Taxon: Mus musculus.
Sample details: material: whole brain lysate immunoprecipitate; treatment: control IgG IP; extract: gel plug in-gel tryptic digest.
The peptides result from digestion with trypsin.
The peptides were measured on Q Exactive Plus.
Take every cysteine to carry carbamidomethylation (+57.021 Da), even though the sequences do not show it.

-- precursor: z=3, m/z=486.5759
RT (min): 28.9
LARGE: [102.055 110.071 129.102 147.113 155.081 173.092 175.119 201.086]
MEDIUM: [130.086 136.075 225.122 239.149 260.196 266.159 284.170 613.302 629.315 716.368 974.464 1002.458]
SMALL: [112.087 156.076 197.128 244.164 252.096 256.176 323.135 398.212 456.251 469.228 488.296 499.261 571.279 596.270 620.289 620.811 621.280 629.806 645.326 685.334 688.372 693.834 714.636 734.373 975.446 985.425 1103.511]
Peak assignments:
147.11 y1 +K
284.17 y2 +H
398.21 y3 +N
499.26 y4 +T
613.30 y5 +N
1002.46 y8 +PYE
629.32 y10(2+) +VR
693.83 y11(2+) +E
201.09 b2 +AE
456.25 b4 +VR
716.37 b6 +PY
129.10 y1-H2O
130.09 y1-NH3
266.16 y2-H2O
596.27 y5-NH3
985.43 y8-NH3
620.81 y10-NH3(2+)
173.09 a2
688.37 a6
256.18 int(VR)
102.06 imm. E
110.07 imm. H
112.09 imm. R-NH3
136.08 imm. Y
Shortlist: {"AEVRPYENTNHK": 0.99}
Modified residues: none
Chemical formula: C62H96N20O21
Calculated mass: 1456.7059 Da
Intensity explained: 69%
Bond coverage: 9 of 11
Protein match: Palmdelphin (Palmd, Q9JHU2)
Position in protein: 486-497
Protein's organism: Mus musculus
Precursor neutral mass: 1456.706 Da